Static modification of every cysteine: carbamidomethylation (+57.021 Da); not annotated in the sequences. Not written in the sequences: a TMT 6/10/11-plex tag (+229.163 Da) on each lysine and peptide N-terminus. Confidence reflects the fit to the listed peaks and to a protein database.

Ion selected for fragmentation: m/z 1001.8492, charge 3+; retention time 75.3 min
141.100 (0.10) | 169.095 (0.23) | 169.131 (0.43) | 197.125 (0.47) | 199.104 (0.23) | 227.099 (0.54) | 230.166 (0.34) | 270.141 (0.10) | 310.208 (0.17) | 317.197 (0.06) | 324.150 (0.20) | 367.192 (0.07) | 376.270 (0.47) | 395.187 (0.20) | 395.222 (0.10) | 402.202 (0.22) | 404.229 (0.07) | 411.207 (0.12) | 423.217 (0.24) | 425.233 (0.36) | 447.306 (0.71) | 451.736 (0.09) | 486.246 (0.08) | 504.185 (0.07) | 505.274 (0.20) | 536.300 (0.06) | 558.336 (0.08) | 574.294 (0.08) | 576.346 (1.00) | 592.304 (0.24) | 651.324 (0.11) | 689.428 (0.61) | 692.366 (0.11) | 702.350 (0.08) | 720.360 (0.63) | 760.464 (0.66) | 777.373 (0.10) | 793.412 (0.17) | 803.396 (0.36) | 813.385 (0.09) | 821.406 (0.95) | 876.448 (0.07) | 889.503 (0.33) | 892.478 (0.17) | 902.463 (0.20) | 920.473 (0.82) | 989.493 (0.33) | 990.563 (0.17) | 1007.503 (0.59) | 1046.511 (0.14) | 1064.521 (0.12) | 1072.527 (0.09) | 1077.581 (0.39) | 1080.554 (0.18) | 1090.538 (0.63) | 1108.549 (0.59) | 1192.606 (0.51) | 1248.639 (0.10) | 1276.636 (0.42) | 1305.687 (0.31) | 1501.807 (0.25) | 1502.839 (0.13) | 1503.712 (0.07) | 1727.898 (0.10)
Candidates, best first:
- SSTSQTVSTPAPEPVIDSTEAIEAK, 99%
Modifications: only the fixed ones
Formula: C123[13C]8H217N29[15N]2O48
Monoisotopic mass: 3002.5701 Da
Matched peaks: 141.100 int(PA-CO), 169.095 int(PA), 169.131 int(PV-CO), 197.125 int(PV), 199.104 int(TP), 227.099 int(PE), 230.166 whole tag, 270.141 int(TPA), 310.208 int(PVI), 317.197 b1+, 324.150 int(PEP), 367.192 int(TPAP), 376.270 y1+, 395.187 int(PAPE), 404.229 b2+, 423.217 int(PEPV), 425.233 int(PVID), 447.306 y2+, 505.274 b3+, 536.300 int(PEPVI), 558.336 y3-H2O+, 574.294 b4-H2O+, 576.346 y3+, 592.304 b4+, 651.324 int(PEPVID), 689.428 y4+, 692.366 a5+, 702.350 b5-H2O+, 720.360 b5+, 760.464 y5+, 793.412 a6+, 803.396 b6-H2O+, 821.406 b6+, 889.503 y6+, 892.478 a7+, 902.463 b7-H2O+, 920.473 b7+, 989.493 b8-H2O+, 1007.503 b8+, 1077.581 y8+, 1080.554 a9+, 1090.538 b9-H2O+, 1108.549 b9+, 1192.606 y9+, 1248.639 a11+, 1276.636 b11+, 1305.687 y10+, 1501.807 y12+, 1727.898 y14+

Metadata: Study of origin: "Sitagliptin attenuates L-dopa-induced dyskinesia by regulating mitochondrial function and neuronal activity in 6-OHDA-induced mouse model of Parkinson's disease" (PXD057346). Sample source (organism): Mus musculus. The sample: run type: fraction series; material: striatum; mixed conditions: vehicle + L-dopa and sitagliptin + L-dopa; fraction: fraction 03. The digestion used trypsin. For these measurements the instrument was Orbitrap Exploris 240 and fragmentation was done by HCD.